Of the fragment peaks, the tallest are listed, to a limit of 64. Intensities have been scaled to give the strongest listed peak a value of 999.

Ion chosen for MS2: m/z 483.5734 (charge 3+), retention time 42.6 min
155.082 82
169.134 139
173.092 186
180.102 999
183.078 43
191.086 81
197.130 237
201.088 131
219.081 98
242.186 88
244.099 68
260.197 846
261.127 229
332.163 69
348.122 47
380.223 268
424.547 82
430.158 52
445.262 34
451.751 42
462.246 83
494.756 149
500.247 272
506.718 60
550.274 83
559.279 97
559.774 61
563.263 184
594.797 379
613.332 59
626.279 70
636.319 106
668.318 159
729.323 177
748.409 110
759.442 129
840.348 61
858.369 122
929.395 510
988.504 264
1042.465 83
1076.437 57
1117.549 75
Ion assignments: y2 (260.197), y6 (759.442), y6^2+ (380.223), y9 (988.504), y9^2+ (494.756), y10 (1117.549), y10^2+ (559.279), y11^2+ (594.797), y12^2+ (668.318), b2 (261.127), b3 (332.163), y2-H2O (242.186), y10-H2O^2+ (550.274), y12-CH4SO^2+ (636.319), b2-CH4SO (197.130), b7-CH4SO (626.279), int(M[+15.9949]AE) (348.122), int(DVRE) (500.247)
Peptide matches:
1. LM[+15.9949]AEGGDVREDLK	99%
Modified residues: oxidation on M2
Formula: C59H101N17O23S
Error: +0.5 ppm
Explained intensity: 50%
Cleavages seen: 6 of 12
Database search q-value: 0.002
From protein: Eukaryotic translation initiation factor 5A (RvY_12917-1, A0A1D1VTN8)
Protein positions: 106-118
Protein's organism: Ramazzottius varieornatus
Measured neutral mass: 1447.698 Da
Termini: one end was not made by the enzyme

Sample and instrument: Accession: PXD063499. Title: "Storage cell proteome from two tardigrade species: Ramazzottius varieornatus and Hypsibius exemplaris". Organisms in this study: Ramazzottius varieornatus and Hypsibius exemplaris. Experimental condition: material: storage cells; treatment: starved 48 h. Protease used: trypsin. Note that the data were acquired on Orbitrap Exploris 480 with HCD fragmentation.